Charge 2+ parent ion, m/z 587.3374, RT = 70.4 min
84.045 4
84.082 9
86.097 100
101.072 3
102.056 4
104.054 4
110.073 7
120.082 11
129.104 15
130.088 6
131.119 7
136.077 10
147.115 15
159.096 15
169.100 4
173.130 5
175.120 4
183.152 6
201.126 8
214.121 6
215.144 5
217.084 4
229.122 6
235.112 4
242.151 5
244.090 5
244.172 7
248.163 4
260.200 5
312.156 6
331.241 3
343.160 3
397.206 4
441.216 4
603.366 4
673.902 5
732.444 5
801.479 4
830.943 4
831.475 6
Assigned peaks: y1 +K = 147.12 | y6 = 732.44 | b2 +VN = 214.12 | b3 +E = 343.16 | y1-H2O = 129.10 | y1-NH3 = 130.09 | imm E-H2O = 84.05 | imm K-NH3 = 84.08 | imm L/I = 86.10 | imm E = 102.06 | imm M = 104.05
Leading candidate: VNEVELLVMK (prob. 30%)
Neutral mass: 1172.660 Da

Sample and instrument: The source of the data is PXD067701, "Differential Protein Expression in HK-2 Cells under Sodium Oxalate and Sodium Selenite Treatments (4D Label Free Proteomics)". Sample organism: Homo sapiens. The sample: strain: HK-2; material: cells. Protein cleavage by trypsin. Fragmentation: HCD; instrument: Q Exactive.